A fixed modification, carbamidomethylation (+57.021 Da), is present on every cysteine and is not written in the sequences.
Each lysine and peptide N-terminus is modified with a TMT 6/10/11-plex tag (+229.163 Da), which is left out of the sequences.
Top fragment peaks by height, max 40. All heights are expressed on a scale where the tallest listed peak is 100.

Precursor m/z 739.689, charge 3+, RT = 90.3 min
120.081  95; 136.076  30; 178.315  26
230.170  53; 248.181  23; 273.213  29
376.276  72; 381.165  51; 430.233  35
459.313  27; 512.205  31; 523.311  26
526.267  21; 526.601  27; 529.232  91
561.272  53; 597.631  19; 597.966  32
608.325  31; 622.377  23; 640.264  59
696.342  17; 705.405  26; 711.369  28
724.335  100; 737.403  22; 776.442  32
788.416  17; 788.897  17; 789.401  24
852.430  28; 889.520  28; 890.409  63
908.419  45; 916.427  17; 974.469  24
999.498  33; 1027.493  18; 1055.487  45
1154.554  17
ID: DSEYPSFVFDDYM[Oxidation]K (secure)
Modified residues: oxidation on M13; Calculated mass: 2216.0389 Da; Intensity explained: 54%; Backbone bonds with an ion: 8 of 13; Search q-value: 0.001; Precursor neutral mass: 2216.045 Da
Ions assigned: 724.335 (b4), 120.081 (immonium F), 376.276 (y1), 890.409 (b6-H2O), 230.170 (cleaved tag), 561.272 (b3), 908.419 (b6), 1055.487 (b7), 999.498 (y6-CH4SO), 136.076 (immonium Y), 852.430 (y5-CH4SO), 459.313 (y2-CH4SO), 523.311 (y2), 622.377 (y3-CH4SO), 737.403 (y4-CH4SO), 1027.493 (a7), 916.427 (y5), 696.342 (a4), 1154.554 (b8)

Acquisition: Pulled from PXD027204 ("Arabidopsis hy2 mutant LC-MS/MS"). Sample from Arabidopsis thaliana. Sample conditions: strain: Col-4; material: seedlings; genotype: wild type; medium: half-strength Murashige and Skoog, 1% sucrose, agar; fraction: 5. Digest: trypsin. Acquisition: HCD on Orbitrap Fusion Lumos.